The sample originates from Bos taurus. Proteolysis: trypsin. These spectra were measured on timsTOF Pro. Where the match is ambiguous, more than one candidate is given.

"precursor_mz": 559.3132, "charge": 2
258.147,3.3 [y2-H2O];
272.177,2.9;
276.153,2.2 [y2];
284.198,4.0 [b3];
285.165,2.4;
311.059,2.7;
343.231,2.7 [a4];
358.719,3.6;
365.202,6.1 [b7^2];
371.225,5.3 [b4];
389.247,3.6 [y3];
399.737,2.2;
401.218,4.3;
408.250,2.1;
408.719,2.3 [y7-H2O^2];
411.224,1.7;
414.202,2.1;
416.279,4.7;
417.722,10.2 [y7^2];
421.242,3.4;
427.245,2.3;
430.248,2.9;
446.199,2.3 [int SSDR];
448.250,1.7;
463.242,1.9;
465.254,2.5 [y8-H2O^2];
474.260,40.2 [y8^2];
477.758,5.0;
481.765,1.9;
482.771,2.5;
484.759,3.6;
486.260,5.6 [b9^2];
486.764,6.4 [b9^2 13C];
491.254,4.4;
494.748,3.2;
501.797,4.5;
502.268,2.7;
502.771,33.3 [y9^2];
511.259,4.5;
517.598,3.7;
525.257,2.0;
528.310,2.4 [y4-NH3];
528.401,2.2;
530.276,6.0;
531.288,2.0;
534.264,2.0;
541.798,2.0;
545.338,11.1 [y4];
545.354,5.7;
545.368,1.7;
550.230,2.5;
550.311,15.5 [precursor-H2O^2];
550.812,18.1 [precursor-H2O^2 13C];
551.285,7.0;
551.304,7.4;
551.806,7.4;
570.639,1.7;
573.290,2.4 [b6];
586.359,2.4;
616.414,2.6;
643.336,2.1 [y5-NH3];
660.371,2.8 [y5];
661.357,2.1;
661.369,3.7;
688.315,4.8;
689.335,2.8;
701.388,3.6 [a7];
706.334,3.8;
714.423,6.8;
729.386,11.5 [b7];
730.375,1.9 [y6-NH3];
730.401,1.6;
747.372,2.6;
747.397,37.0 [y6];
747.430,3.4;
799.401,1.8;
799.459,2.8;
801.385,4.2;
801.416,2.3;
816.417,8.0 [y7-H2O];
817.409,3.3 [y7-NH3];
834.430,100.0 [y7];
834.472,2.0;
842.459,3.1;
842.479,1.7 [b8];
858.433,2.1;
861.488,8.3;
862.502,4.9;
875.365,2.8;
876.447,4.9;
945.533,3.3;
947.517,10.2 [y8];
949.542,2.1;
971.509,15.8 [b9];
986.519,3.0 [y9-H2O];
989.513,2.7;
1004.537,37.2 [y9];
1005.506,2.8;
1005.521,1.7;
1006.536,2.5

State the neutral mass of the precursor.
1116.612 Da; that is (m/z − 1.00728) times 2.

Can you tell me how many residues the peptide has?
The peptide has 10 residues.

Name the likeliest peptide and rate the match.
LGLSSDRIEK
ID confidence: very strong
Runners-up: none close

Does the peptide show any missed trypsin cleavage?
1 left uncut: after R7.

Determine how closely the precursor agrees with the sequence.
m/z calculated: 559.3142. Resulting error: -1.8 ppm.

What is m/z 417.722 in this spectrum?
That peak, m/z 417.722, is y7^2: the last 7 residues (SSDRIEK), charge 2+.

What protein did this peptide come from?
Gastrotropin (FABP6, Q3T0Z2), residues 22 to 31.